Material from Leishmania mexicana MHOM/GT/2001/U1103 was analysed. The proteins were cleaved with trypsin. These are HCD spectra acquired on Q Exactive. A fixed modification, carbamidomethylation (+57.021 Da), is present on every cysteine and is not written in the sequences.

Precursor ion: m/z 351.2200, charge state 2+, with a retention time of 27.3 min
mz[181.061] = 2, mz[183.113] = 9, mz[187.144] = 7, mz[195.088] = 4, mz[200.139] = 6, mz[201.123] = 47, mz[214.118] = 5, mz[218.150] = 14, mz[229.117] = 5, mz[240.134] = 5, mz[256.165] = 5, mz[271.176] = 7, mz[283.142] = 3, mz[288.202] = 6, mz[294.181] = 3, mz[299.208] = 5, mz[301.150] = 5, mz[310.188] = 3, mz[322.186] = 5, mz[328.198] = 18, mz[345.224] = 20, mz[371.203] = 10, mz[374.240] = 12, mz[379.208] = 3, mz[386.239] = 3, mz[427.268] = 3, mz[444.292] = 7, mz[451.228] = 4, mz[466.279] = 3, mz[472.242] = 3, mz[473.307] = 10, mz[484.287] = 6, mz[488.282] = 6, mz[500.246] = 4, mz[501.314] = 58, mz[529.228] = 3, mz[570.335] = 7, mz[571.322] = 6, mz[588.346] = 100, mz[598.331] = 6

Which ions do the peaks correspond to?
* 288.202 = y2 +LR
* 345.224 = y3 +G
* 444.292 = y4 +V
* 501.314 = y5 +G
* 588.346 = y6 +S
* 201.123 = b2 +LS
* 271.176 = y2-17
* 328.198 = y3-17
* 427.268 = y4-17
* 484.287 = y5-17
* 570.335 = y6-18
* 571.322 = y6-17
* 183.113 = b2-18
* 240.134 = b3-18
* 214.118 = int(GVG)
* 301.150 = int(SGVG)

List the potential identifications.
LSGVGLR (0.99)

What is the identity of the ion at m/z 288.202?
Ion: y2. m/z: 288.202. Corresponds to the last 2 residues (LR), charge 1+.